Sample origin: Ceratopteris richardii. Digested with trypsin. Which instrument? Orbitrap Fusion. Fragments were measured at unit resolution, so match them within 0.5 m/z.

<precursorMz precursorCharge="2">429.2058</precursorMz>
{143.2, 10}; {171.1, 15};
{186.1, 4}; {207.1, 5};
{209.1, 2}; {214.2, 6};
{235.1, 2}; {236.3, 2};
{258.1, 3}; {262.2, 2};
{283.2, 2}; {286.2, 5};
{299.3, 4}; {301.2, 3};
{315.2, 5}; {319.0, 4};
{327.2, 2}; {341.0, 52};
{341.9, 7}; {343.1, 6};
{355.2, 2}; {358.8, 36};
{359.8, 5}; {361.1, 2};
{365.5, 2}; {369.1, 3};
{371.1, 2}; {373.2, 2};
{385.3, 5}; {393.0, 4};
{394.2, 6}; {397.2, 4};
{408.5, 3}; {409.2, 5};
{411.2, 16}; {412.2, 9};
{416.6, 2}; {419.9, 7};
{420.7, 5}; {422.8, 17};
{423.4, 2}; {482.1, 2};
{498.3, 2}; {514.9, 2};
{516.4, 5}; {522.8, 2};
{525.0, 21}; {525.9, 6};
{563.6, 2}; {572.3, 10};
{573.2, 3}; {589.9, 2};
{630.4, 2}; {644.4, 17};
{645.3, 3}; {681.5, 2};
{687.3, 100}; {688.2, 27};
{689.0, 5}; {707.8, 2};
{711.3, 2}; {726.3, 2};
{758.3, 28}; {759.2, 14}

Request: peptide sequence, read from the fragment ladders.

The 2+ precursor at m/z 429.2058 corresponds to a neutral mass of 856.397 Da.

y ladder, starting at 19.018 for water plus a proton, read from the C-terminus:
y? 409.2: +390.2 = a gap that this step does not resolve
y? 572.3: +163.1 = Y
y? 687.3: +115.0 = D
y? 758.3: +71.0 = A
From the final y ion to the whole peptide (MH+): 99.1 = V

b ladder, read from the N-terminal end, beginning with a proton (1.007):
b2 171.1: +170.1 = possibly A + V, or G + L/I
b3 286.2: +115.1 = D
b? 711.3: +425.1 = a gap that this step does not resolve
Beyond the last b ion, up to the whole peptide (MH+, less water): 128.1 = K/Q

The complement of y 409.2 lies 262.1 from b 711.3: possibly D + F, or D + M(+15.99), or M + M, or V + Y

Combined: VADY(262.1 Da)(K/Q). These steps give only the mass of each gap.

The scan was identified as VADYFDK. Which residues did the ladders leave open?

262.1: FD, 262.095 by calculation
Calculated mass 856.397 Da; observed 856.397 Da.

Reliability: confident
Peak identities: 143.2 (a2) | 171.1 (b2) | 258.1 (a3) | 286.2 (b3) | 409.2 (y3) | 572.3 (y4) | 573.2 (y4 13C) | 687.3 (y5) | 688.2 (y5 13C) | 711.3 (b6) | 758.3 (y6) | 759.2 (y6 13C)